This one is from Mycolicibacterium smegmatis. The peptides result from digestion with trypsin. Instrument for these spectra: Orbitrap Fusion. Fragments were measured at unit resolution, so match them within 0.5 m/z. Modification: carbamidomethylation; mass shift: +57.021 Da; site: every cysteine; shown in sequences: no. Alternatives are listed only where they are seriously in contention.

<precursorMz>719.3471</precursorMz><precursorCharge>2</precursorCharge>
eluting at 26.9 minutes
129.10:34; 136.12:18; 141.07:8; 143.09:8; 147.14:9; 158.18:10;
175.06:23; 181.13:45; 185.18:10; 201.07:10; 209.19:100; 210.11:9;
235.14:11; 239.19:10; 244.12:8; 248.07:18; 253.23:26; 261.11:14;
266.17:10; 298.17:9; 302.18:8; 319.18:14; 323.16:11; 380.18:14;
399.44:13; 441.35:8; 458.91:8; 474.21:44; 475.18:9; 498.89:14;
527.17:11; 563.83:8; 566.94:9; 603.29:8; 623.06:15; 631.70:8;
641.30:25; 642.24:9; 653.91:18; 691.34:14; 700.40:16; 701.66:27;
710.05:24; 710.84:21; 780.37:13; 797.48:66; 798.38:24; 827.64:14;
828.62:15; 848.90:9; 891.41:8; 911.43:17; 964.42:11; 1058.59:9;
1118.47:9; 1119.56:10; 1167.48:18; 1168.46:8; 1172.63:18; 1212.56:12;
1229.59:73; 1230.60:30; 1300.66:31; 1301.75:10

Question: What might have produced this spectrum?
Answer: HAGGGFNPPEPTTR [0.99]

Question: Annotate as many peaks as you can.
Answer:
209.19,b2
1229.59,y12
797.48,y7
181.13,a2
474.21,y4
1300.66,y13
1230.60,y12 M+1
641.30,b7
798.38,y7 M+1
175.06,y1
248.07,b3-H2O
1172.63,y11
911.43,y8
700.40,y6
380.18,b5
780.37,y7-NH3
399.44,y7(2+)
1212.56,y12-NH3
527.17,b6
964.42,b10
323.16,b4
266.17,b3
1301.75,y13 M+1
1058.59,y9
642.24,b7 M+1
475.18,y4 M+1
603.29,y5

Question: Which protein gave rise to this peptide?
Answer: Acyl-coenzyme A thioesterase THEM4 (MSMEI_2855, I7G9X3), residues 24 to 37 (other genes whose proteins hold it: 1).

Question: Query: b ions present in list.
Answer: b2, b3, b4, b5, b6, b7 and b10.